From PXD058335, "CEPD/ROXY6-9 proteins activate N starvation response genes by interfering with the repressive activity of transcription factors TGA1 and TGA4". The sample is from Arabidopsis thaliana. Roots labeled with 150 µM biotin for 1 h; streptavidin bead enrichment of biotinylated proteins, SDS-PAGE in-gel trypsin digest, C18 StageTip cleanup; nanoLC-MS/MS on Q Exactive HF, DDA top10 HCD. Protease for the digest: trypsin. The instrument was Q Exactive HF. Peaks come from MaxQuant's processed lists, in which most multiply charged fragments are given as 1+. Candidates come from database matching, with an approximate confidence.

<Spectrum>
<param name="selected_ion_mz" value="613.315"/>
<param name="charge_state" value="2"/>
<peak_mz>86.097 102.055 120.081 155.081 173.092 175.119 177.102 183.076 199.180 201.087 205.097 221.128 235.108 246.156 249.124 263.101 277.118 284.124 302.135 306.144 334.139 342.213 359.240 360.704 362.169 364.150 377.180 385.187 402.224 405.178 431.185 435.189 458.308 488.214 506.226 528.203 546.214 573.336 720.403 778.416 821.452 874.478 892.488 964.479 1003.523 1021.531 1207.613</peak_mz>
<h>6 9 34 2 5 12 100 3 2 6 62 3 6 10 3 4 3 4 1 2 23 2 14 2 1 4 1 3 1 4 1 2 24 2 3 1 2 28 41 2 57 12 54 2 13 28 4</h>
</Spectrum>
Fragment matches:
y_1 +R: 175.119
y_2 +A: 246.156
y_3 +L: 359.240
y_4 +V: 458.308
y_5 +D: 573.336
y_6 +F: 720.403
y_6++: 360.704
y_7 +T: 821.452
y_8 +A: 892.488
y_9 +E: 1021.531
b_2 +GF: 205.097
b_3 +E: 334.139
b_4 +A: 405.178
b_5 +T: 506.226
y_3-NH3: 342.213
y_7-H2O++: 402.224
y_8-H2O: 874.478
y_9-H2O: 1003.523
b_5-H2O: 488.214
a_2: 177.102
a_3: 306.144
a_4: 377.180
internal AT-H2O: 155.081
internal AT: 173.092
internal EA-H2O: 183.076
internal EA: 201.087
internal TF-CO: 221.128
internal FD-CO: 235.108
internal TF: 249.124
internal FD: 263.101
internal FE: 277.118
internal EAT-H2O: 284.124
internal EAT: 302.135
internal FDV: 362.169
internal TFD: 364.150
internal ATFD: 435.189
imm(L/I): 86.097
imm(E): 102.055
imm(F): 120.081
Ranked matches:
* GFEATFDVLAR | very strong
Modifications: none
Molecular formula: C56H84N14O17
Explained intensity: 97%
Precursor neutral mass: 1224.615 Da